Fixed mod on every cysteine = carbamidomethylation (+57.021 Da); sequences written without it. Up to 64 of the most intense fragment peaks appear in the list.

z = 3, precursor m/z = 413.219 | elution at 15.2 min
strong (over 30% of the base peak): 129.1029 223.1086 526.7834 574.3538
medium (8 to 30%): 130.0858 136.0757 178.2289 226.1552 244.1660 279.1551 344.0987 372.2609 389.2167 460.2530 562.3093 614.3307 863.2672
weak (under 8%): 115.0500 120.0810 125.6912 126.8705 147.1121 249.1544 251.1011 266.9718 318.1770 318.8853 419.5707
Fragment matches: 147.11: y1, 318.18: y3, 389.22: y4, 460.25: y5, 279.16: y6++, 614.33: y7, 526.78: y11++, 562.31: y12++, 115.05: b2, 129.10: y1-H2O, 130.09: y1-NH3
ID: GGAARPNGPAAGNK, probability 99%
PTMs: none
Calculated mass: 1236.6323 Da
Cleavages seen: 8 of 13
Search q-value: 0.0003
From protein: Ras-related protein Rab-5C (Rab5c, P35278)
Observed mass: 1236.635 Da

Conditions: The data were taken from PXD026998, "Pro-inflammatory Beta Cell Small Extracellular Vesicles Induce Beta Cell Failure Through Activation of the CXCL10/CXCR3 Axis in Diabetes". This one is from Mus musculus. Sample conditions: strain: MIN6; material: small extracellular vesicles from beta cells; treatment: pro-inflammatory cytokines. Digestion was done with trypsin. Tandem mass spectra were obtained on Orbitrap Fusion Lumos by means of HCD fragmentation.